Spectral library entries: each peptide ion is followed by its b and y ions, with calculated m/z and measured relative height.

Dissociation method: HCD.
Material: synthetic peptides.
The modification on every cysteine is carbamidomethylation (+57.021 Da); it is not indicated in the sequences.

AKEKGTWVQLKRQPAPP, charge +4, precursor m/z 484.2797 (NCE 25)
200.139; 167 b2
401.216; 333 b7++
450.751; 333 b8++
453.780; 333 y8++
457.277; 333 b4
493.281; 167 y13+++
514.780; 500 b9++
517.809; 833 y9++
567.343; 500 y10++
571.322; 500 b10++
578.993; 333 y15+++
635.369; 1000 b11++
665.373; 333 y6
801.425; 167 b7

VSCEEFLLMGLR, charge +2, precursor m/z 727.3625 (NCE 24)
175.119; 160 y1
187.108; 140 b2
288.203; 80 y2
345.224; 700 y3
347.138; 90 b3
476.181; 170 b4
476.265; 750 y4
589.349; 810 y5
605.224; 200 b5
634.312; 1000 y10++
677.828; 300 y11++
702.433; 610 y6
752.292; 160 b6
849.502; 790 y7
865.376; 200 b7
978.544; 630 y8
1107.587; 520 y9
1109.501; 90 b9
1166.522; 30 b10
1267.617; 240 y10
1279.606; 20 b11
1354.649; 130 y11

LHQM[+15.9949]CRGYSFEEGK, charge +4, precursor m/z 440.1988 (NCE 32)
147.113; 390 y1
204.134; 840 y2
251.150; 1000 b2
305.148; 40 y5++
333.177; 410 y3
379.209; 210 b3
383.836; 40 b9+++
421.692; 40 b6++
450.202; 190 b7++
462.219; 730 y4
531.734; 510 b8++
575.250; 710 b9++
609.288; 200 y5
648.784; 100 b10++

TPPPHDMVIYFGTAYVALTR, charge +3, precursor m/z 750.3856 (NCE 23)
175.119; 91 y1
460.288; 364 y4
494.750; 364 b9++
559.356; 364 y5
576.281; 455 b10++
631.332; 91 y11++
649.816; 182 b11++
722.420; 1000 y6
728.850; 182 b13++
764.369; 182 b14++
793.457; 364 y7
875.408; 273 b8
894.504; 1000 y8
951.526; 909 y9
988.492; 455 b9
1098.594; 273 y10
1151.555; 182 b10

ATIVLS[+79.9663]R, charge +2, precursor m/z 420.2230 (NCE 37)
173.092; 710 b2
175.119; 1000 y1
342.117; 50 y2
554.270; 100 y4
667.354; 40 y5

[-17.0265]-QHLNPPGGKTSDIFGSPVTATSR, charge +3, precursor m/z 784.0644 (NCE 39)
175.119; 150 y1
249.098; 1000 b2
262.151; 30 y2
362.182; 280 b3
363.199; 50 y3
434.236; 70 y4
476.225; 250 b4
535.283; 160 y5
573.278; 40 b5
608.291; 20 b12++
634.352; 60 y6
731.405; 220 y7
783.910; 20 y15++
818.437; 70 y8
875.458; 230 y9
889.458; 40 y18++
937.984; 50 y19++
1022.527; 230 y10
1135.611; 100 y11
1250.638; 50 y12
1337.670; 50 y13
1438.717; 30 y14

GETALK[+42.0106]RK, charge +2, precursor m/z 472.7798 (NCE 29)
147.113; 230 y1
187.071; 470 b2
288.119; 200 b3
293.705; 80 y4++
303.214; 120 y2
329.224; 210 y5++
359.156; 60 b4
379.748; 1000 y6++
444.269; 420 y7++
586.404; 510 y4
642.346; 20 b6
657.441; 480 y5
758.488; 590 y6
798.447; 60 b7

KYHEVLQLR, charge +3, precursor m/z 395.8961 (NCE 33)
175.119; 967 y1
215.116; 50 b3++
279.637; 133 b4++
288.203; 383 y2
416.262; 900 y3
429.224; 200 b3
447.761; 150 y7++
529.346; 1000 y4
558.267; 200 b4
628.414; 300 y5
657.336; 67 b5
757.457; 283 y6

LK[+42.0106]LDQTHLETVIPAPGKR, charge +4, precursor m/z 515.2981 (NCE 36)
175.119; 210 y1
229.148; 230 y4++
284.197; 400 b2
313.193; 160 y6++
360.235; 110 y3
397.281; 30 b3
439.740; 70 b7++
457.288; 790 y4
496.282; 20 b8++
528.325; 190 y5
560.803; 140 b9++
611.327; 210 b10++
625.378; 1000 y6
660.862; 30 b11++
741.414; 20 b6
878.473; 30 b7
1120.600; 60 b9
1221.647; 70 b10
1320.716; 30 b11